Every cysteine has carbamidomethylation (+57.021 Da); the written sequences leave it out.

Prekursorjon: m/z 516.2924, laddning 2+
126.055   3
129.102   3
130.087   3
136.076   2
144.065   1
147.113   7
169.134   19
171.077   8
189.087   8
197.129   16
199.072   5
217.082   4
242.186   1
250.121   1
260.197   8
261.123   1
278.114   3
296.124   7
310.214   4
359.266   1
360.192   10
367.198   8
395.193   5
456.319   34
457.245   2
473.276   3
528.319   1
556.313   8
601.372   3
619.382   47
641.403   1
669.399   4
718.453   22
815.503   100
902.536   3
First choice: ESPVYPVIK (99%)
Modifications: none | Molecular formula: C49H78N10O14 | Theoretical neutral mass: 1030.5699 Da | Bond coverage: 8 of 8 | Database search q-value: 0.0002 | Protein match: Phenylalanine--tRNA ligase beta subunit (LOC113507104, A0A7E5WY30) | Position in protein: 215-223 | Species: Trichoplusia ni | Order not shown by the fragments: none
Fragment matches:
129.10 y1-18
130.09 y1-17
136.08 Imm-Y
147.11 y1
169.13 internal PV-28
189.09 a2
197.13 internal PV
199.07 b2-18
217.08 b2
242.19 y2-18
260.20 y2
261.12 internal YP
296.12 b3-18
310.21 internal PVI
359.27 y3
360.19 internal PVY
395.19 b4-18
456.32 y4
457.25 internal PVYP
473.28 internal YPVI
556.31 internal PVYPV
619.38 y5
669.40 internal PVYPVI
718.45 y6
815.50 y7
902.54 y8

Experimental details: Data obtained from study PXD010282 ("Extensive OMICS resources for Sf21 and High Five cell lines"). Organisms in this study: Spodoptera frugiperda and Trichoplusia ni. The sample: strain: High Five; material: cells; extract: tryptic peptides, high pH reversed-phase prefractionated; method: MaxQuant Andromeda peak list, HCD FTMS. Cleavage enzyme: trypsin. Fragment m/z values are singly charged equivalents where a charge could be assigned, and as recorded otherwise.